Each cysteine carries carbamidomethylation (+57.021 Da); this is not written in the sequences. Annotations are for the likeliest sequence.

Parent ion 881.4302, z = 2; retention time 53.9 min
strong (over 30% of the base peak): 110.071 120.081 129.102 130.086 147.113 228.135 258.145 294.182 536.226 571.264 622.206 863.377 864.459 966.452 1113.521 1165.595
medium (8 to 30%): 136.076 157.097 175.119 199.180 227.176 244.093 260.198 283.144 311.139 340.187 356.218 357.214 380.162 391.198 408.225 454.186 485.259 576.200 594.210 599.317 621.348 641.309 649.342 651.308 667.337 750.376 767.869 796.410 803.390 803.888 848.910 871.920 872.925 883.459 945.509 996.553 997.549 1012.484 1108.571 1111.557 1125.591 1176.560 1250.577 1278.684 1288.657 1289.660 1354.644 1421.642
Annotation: y1 +K 147.113, y2 +F 294.182, y3 +N 408.225, y5 +NE 651.308, y6 +V 750.376, y8 +SE 966.452, y9 +F 1113.521, y10 +H 1250.577, y12 +GN 1421.642, y13^2+ +L 767.869, y14^2+ +A 803.390, b2 +GV 157.097, b3 +A 228.135, b7 649.342, b8 +F 796.410, b10 +SE 1012.484, b11 +V 1111.557, b13 +NE 1354.644, y1-NH3 130.086, y3-NH3 391.198, a2 129.102, a7 621.348, prec-NH3^2+ 872.925, internal NE 244.093, Imm-H 110.071, Imm-F 120.081, y14^2+ isotope 803.888
Best candidate: GVALGNHFSEVNENFK
ID confidence: 0.99
Competing matches: none found
Molecular formula: C78H116N22O25
Share of listed intensity explained: 48%
Bonds covered: 11 of 15
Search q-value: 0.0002
Measured neutral mass: 1760.846 Da
Residues the ladder does not order: G1-V2, G5-N6, S9-E10, N12-E13

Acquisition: The digest was prepared with trypsin. Data were collected with HCD fragmentation on Orbitrap Exploris 480.